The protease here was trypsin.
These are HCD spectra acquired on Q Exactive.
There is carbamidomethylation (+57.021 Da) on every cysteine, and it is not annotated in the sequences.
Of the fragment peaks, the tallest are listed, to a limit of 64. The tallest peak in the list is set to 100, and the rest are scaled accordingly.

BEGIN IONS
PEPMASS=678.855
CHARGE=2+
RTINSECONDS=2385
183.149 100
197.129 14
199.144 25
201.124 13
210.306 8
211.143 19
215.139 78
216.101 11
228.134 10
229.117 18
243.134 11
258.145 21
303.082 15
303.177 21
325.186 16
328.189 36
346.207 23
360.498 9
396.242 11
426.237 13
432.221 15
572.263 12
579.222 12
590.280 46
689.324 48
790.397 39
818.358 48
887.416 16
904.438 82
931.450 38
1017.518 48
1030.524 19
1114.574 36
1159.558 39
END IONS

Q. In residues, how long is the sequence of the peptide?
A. Residue count: 12.

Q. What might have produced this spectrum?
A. ELPLNTVEDAQK (99%)

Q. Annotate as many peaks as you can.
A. 183.149 int(LP-CO), 904.438 y8, 215.139 a2, 1017.518 y9, 590.280 y5, 790.397 y7, 1114.574 y10, 346.207 y3, 258.145 y2-NH3, 211.143 int(LP), 229.117 int(VE), 325.186 int(PLN), 887.416 y8-NH3, 426.237 int(PLNT), 201.124 int(TV), 572.263 y5-H2O, 243.134 b2, 228.134 int(LN)
Likely also present: VVEVLEAADEQR [z=2] - 199.144 b2, 303.177 y2, 328.189 b3, 432.221 y3, 689.324 y6, 931.450 y8, 1159.558 y10